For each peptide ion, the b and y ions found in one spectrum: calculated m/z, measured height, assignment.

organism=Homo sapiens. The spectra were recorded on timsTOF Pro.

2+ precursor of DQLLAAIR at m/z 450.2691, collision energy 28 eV
```text
"244.093","27" = b2
"288.203","53" = y2
"357.177","27" = b3
"359.240","25" = y3
"430.277","80" = y4
"543.361","32" = y5
"656.445","100" = y6
```

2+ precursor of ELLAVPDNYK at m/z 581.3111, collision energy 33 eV
```text
"243.134","27" = b2
"310.176","23" = y2
"424.219","18" = y3
"539.246","19" = y4
"636.299","100" = y5
"735.367","47" = y6
"806.404","81" = y7
"919.488","52" = y8
```

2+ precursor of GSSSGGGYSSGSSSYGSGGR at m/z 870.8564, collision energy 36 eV
```text
"376.146","100" = b5
"433.168","66" = b6
"433.215","58" = y5
"653.253","73" = b8
"683.311","49" = y7
"740.285","50" = b9
"770.343","61" = y8
"827.317","40" = b10
"914.396","62" = y10
"1001.428","57" = y11
"1088.460","31" = y12
"1308.545","16" = y14
"1365.567","37" = y15
"1422.588","76" = y16
```

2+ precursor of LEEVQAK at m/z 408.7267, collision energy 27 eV
```text
"218.150","46" = y2
"243.134","46" = b2
"346.208","37" = y3
"445.277","33" = y4
"471.245","24" = b4
"574.320","41" = y5
"670.341","35" = b6
"703.362","100" = y6
```

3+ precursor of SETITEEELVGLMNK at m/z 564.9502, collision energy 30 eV
```text
"217.082","89" = b2
"261.156","43" = y2
"318.130","59" = b3
"431.214","71" = b4
"505.280","51" = y4
"532.261","60" = b5
"562.302","63" = y5
"581.295","57" = y10^2
"661.304","87" = b6
"661.370","100" = y6
"688.361","70" = y12^2
"774.454","56" = y7
"790.346","89" = b7
"803.406","41" = y14^2
"903.497","43" = y8
"919.389","79" = b8
"1032.473","31" = b9
```

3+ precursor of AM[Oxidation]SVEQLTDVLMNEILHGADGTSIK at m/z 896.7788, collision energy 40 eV
```text
"499.767","100" = y10^2
"534.223","58" = b5
"849.448","84" = y16^2
"885.442","47" = y9
"957.485","41" = y18^2
"1078.057","25" = y20^2
"1090.509","35" = b10
"1092.519","18" = b20^2
"1111.611","46" = y11
"1192.112","59" = y22^2
"1235.628","87" = y23^2
```

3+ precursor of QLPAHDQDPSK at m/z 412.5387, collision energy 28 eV
```text
"234.145","66" = y2
"331.198","53" = y3
"413.688","35" = y7^2
"446.225","47" = y4
"449.207","63" = y8^2
"497.733","100" = y9^2
"574.283","25" = y5
"662.326","50" = b6
"689.310","89" = y6
"826.369","33" = y7
"897.406","35" = y8
```

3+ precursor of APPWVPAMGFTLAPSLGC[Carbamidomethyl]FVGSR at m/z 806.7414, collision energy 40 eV
```text
"418.241","98" = y4
"491.742","83" = y9^2
"540.269","97" = y10^2
"551.298","38" = b5
"565.309","84" = y5
"575.787","100" = y11^2
"725.340","47" = y6
"782.361","57" = y7
"850.418","58" = y16^2
"850.428","44" = b8
"895.445","79" = y8
"907.449","72" = b9
"982.477","61" = y9
"1054.518","48" = b10
"1079.530","32" = y10
"1150.567","47" = y11
"1155.566","23" = b11
"1263.651","14" = y12
```

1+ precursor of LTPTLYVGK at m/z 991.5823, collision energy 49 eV
```text
"312.192","55" = b3
"413.239","28" = b4
"466.266","38" = y4
"526.324","83" = b5
"579.350","48" = y5
"680.398","33" = y6
"689.387","32" = b6
"788.455","100" = b7
"845.477","28" = b8
```

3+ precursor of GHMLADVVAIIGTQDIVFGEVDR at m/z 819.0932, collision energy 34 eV
```text
"389.214","65" = y3
"412.210","77" = b8^2
"447.729","99" = b9^2
"504.271","100" = b10^2
"518.257","30" = y4
"560.813","99" = b11^2
"575.278","61" = y5
"625.276","65" = b6
"639.820","74" = y11^2
"722.347","79" = y6
"724.345","32" = b7
"724.873","85" = y13^2
"761.390","68" = b15^2
"821.415","77" = y7
"823.413","78" = b8
"866.467","41" = y16^2
"894.450","76" = b9
"934.499","69" = y8
"1007.534","65" = b10
"1034.033","73" = b20^2
"1049.526","37" = y9
"1120.618","57" = b11
"1177.585","8" = y10
"1278.632","68" = y11
"1335.654","44" = y12
```